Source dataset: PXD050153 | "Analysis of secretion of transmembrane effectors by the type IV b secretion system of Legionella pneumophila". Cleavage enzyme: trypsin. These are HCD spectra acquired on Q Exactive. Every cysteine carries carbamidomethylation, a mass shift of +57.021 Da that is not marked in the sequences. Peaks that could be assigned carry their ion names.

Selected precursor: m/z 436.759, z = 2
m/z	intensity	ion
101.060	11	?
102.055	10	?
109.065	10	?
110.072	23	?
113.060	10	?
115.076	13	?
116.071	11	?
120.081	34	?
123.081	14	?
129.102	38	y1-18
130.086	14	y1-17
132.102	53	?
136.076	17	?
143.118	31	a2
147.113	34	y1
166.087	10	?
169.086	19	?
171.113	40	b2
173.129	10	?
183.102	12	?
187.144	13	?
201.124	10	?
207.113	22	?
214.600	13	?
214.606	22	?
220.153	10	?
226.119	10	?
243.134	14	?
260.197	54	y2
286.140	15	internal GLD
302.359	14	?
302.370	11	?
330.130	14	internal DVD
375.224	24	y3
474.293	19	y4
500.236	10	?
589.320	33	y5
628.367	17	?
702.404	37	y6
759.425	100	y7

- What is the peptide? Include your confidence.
  LGLDVDLK
Estimated confidence: 99%
Lower-ranked matches: n/a

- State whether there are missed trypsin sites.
  No missed cleavages.